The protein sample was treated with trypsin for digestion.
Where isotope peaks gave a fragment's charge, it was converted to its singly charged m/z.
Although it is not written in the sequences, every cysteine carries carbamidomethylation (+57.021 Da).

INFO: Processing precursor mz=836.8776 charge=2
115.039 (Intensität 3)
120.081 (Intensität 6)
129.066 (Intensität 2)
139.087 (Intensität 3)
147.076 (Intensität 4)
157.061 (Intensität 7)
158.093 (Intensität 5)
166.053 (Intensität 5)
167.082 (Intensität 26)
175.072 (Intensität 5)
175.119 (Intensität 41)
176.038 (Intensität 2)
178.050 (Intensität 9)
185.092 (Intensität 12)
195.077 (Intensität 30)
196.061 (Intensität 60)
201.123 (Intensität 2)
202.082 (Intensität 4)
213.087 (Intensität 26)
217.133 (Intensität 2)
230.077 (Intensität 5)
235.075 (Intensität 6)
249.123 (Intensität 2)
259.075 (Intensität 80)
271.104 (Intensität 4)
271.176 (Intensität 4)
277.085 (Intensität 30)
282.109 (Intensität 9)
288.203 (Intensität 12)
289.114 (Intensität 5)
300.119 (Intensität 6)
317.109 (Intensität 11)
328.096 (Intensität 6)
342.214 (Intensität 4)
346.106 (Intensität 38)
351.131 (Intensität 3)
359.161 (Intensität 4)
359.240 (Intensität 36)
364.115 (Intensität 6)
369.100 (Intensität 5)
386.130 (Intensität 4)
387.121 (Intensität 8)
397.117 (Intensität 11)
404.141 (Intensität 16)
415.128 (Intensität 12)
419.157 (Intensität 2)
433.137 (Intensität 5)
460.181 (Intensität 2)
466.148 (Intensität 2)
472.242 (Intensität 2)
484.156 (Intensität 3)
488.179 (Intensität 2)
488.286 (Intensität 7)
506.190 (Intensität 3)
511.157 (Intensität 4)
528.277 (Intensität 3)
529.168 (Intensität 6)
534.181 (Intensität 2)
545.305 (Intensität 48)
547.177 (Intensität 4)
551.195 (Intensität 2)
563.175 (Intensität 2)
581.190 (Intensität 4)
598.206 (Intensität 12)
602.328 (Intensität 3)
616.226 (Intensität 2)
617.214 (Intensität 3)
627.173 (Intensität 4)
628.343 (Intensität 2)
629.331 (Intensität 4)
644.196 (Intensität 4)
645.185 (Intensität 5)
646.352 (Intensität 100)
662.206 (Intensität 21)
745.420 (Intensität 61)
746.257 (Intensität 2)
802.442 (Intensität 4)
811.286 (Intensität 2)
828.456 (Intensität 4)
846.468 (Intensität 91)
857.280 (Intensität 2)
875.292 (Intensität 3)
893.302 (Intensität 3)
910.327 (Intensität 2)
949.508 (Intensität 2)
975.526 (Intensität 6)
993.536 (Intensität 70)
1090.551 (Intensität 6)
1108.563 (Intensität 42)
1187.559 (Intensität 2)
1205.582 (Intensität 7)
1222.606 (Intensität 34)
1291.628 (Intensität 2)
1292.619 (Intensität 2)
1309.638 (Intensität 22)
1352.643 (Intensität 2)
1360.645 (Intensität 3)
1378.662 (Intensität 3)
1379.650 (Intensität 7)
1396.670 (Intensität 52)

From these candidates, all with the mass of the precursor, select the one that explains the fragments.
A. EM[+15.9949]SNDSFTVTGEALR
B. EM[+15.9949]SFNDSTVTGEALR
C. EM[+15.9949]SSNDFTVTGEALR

C = EM[+15.9949]SSNDFTVTGEALR. Matched b and y ions stand at 13 for A, 12 for B and 15 for C.

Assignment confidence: 99%
Annotated peaks: {"y1": 175.119, "y2": 288.203, "y3": 359.240, "y4": 488.286, "y5": 545.305, "y6": 646.352, "y7": 745.420, "y8": 846.468, "y9": 993.536, "y10": 1108.563, "y11": 1222.606, "y12": 1309.638, "y13": 1396.670, "b2": 277.085, "b3": 364.115, "y1-NH3": 158.093, "y2-NH3": 271.176, "y3-NH3": 342.214, "y5-NH3": 528.277, "y6-H2O": 628.343, "y6-NH3": 629.331, "y8-H2O": 828.456, "y9-H2O": 975.526, "y10-H2O": 1090.551, "y11-NH3": 1205.582, "y12-H2O": 1291.628, "y12-NH3": 1292.619, "y13-H2O": 1378.662, "y13-NH3": 1379.650, "b2-CH4SO": 213.087, "b2-H2O": 259.075, "b3-CH4SO": 300.119, "b3-H2O": 346.106, "b4-H2O": 433.137, "b5-H2O": 547.177, "b6-H2O": 662.206, "b8-H2O": 910.327, "int SS-CO": 147.076, "int SS-H2O": 157.061, "int SS": 175.072, "int TV": 201.123, "int SN": 202.082, "int ND": 230.077, "int M[+15.9949]S": 235.075, "int FT": 249.123, "int SSN-H2O": 271.104, "int SSN": 289.114, "int SND": 317.109, "int SSND": 404.141, "imm(F)": 120.081}